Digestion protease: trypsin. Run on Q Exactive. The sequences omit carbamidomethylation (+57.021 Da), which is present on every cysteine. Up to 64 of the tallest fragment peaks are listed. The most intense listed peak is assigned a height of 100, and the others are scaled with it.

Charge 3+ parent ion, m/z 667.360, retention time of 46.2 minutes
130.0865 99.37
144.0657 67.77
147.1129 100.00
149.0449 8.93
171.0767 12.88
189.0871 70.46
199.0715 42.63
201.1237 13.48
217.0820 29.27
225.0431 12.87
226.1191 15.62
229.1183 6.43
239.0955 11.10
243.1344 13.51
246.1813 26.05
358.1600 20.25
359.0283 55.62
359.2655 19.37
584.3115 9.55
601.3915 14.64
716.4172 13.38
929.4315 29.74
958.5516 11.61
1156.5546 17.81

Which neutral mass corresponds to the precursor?
The expression (m/z − 1.00728) × 3 evaluates to 1999.058 Da.

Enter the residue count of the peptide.
A total of 17 residues.

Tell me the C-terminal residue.
Lysine, symbol K.

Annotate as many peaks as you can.
147.1129 y1 | 246.1813 y2 | 359.2655 y3 | 601.3915 y5 | 716.4172 y6 | 958.5516 y8 | 217.0820 b2 | 929.4315 b8 | 1156.5546 b10 | 130.0865 y1-NH3 | 199.0715 b2-H2O | 189.0871 a2 | 201.1237 DL-CO internal | 229.1183 DL internal | 243.1344 EL internal | 358.1600 DLE internal

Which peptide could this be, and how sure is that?
DTEGLRQELNKDLELVK
Match confidence: 0.99
Other candidates: none

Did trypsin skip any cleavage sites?
The count is 2, after R6 and K11.